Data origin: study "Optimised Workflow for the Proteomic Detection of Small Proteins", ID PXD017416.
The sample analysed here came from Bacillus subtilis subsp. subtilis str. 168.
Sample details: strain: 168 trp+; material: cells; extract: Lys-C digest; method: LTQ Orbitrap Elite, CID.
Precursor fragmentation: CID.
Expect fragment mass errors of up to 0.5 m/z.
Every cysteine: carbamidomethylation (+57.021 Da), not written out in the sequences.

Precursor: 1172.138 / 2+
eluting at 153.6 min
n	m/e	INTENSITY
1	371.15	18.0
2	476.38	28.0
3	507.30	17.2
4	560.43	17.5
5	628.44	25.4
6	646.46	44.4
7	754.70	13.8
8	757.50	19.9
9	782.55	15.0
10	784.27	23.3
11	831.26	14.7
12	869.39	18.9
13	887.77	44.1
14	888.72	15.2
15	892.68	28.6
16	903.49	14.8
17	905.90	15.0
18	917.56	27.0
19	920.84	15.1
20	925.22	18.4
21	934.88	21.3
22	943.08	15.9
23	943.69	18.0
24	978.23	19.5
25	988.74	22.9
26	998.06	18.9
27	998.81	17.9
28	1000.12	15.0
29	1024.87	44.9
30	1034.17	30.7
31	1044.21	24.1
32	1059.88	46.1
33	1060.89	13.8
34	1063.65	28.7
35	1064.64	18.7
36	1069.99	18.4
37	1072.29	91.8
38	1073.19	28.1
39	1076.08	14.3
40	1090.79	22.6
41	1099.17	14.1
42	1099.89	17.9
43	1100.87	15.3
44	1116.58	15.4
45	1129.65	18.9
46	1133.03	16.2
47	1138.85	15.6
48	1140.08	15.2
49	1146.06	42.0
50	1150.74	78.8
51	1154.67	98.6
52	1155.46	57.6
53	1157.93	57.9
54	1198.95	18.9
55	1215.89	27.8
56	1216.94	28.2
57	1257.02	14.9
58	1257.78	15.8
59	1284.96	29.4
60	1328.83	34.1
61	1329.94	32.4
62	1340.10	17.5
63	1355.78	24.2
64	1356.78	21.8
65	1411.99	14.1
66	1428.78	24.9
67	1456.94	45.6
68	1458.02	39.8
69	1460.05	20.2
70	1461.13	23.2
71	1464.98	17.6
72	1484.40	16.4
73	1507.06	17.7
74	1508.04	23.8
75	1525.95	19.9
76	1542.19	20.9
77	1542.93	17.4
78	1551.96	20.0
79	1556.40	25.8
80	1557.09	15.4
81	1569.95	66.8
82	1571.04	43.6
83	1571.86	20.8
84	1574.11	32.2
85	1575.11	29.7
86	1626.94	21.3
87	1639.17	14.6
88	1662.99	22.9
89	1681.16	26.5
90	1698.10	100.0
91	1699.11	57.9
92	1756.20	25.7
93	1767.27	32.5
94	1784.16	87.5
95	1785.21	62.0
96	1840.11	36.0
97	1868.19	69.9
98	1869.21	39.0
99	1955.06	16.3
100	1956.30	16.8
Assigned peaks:
y4: 476.38
y6 +GL: 646.46
y8 +LQ: 887.77
y9 +T: 988.74
y10 +A: 1059.88
y11 +R: 1215.89
y12 +I: 1328.83
y13 +M: 1460.05
y14 +N: 1574.11
y16 +PI: 1784.16
y16 2+: 892.68
y18 2+ +NT: 1000.12
y20 2+ +GS: 1072.29
b6: 560.43
b12: 1284.96
b13 +A: 1355.78
b14 +T: 1456.94
b15 +L: 1569.95
b16 +Q: 1698.10
b18 +GL: 1868.19
b19 +S: 1955.06
y6-H2O: 628.44
y7-NH3: 757.50
y14-NH3: 1557.09
b10-NH3: 998.81
b15-H2O: 1551.96
y8 M+1: 888.72
y10 M+1: 1060.89
y12 M+1: 1329.94
b13 M+1: 1356.78
b14 M+1: 1458.02
b15 M+1: 1571.04
y14 M+1: 1575.11
b16 M+1: 1699.11
y16 M+1: 1785.21
b18 M+1: 1869.21
Possible sequences: {"SLGSNTPINMIRATLQGLSELK": "near certain"}
Modifications: none | Molecular formula: C100H175N29O33S | Calculated monoisotopic mass: 2342.2628 Da | Matched intensity: 47% | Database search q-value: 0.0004 | Protein: Small ribosomal subunit protein uS5 (rpsE, P21467) | Position in protein: 127-148 | Organism: Bacillus subtilis | Observed mass: 2342.261 Da